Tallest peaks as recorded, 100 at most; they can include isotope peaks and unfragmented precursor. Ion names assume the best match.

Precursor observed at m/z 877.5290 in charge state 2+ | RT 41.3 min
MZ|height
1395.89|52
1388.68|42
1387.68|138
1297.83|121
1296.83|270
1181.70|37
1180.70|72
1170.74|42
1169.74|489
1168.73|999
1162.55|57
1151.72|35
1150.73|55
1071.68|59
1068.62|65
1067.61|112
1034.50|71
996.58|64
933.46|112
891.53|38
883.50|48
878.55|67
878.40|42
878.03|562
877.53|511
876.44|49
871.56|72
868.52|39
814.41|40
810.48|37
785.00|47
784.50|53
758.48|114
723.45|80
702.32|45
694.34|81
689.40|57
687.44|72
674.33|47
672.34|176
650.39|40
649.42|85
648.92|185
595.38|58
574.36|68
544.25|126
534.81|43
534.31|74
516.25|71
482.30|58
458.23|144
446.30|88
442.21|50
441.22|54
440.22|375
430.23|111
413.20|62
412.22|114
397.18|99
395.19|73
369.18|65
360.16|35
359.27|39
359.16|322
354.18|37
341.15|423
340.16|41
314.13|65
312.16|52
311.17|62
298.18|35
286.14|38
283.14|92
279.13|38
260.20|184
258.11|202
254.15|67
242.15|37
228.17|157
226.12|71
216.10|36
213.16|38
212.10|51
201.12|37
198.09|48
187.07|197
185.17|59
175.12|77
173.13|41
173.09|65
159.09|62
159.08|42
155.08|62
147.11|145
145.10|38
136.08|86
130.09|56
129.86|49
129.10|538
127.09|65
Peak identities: 129.10 -> y1-H2O, 130.09 -> y1-NH3, 145.10 -> internal-AT-CO, 147.11 -> y1, 155.08 -> internal-AT-H2O, 159.08 -> a2, 173.09 -> internal-AT, 173.13 -> internal-TV-CO, 185.17 -> internal-VL-CO, 187.07 -> b2, 198.09 -> internal-QS-H2O, 201.12 -> internal-TV, 213.16 -> internal-VL, 216.10 -> internal-QS, 228.17 -> internal-VK, 242.15 -> internal-LQ, 258.11 -> b3, 260.20 -> y2, 298.18 -> internal-PSL, 341.15 -> b4-H2O, 359.16 -> b4, 359.27 -> y3, 360.16 -> b4 M+1, 430.23 -> a5, 440.22 -> b5-H2O, 441.22 -> b5-H2O M+1, 446.30 -> y4, 458.23 -> b5, 482.30 -> internal-PSLIA, 534.31 -> b11++, 534.81 -> b11++ M+1, 574.36 -> y5, 595.38 -> internal-PSLIAL, 648.92 -> y12++, 649.42 -> y12++ M+1, 687.44 -> y6, 689.40 -> b14-H2O++, 758.48 -> y7, 784.50 -> y15++, 785.00 -> y15++ M+1, 868.52 -> precursor-H2O++, 871.56 -> y8, 996.58 -> b10, 1067.61 -> b11, 1068.62 -> b11 M+1, 1071.68 -> y10, 1168.73 -> y11, 1169.74 -> y11 M+1, 1170.74 -> y11 M+2, 1180.70 -> b12, 1181.70 -> b12 M+1, 1296.83 -> y12, 1297.83 -> y12 M+1, 1395.89 -> y13
Best hit: GEATVKPSLIALQSVLK
Conf.: very high, 99%
Other candidates: nothing close
Mods: none
Calculated monoisotopic mass: 1753.0349 Da
Error: +4.8 ppm
Cleavages seen: 14 of 16
Neutral mass: 1753.043 Da
Residues the ladder does not order: G1-E2, S8-L9

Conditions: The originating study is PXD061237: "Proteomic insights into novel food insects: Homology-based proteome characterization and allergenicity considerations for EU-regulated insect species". Sample conditions: material: dried whole insect powder. The digesting enzyme was trypsin. The experiment used Q Exactive HF as its mass spectrometer.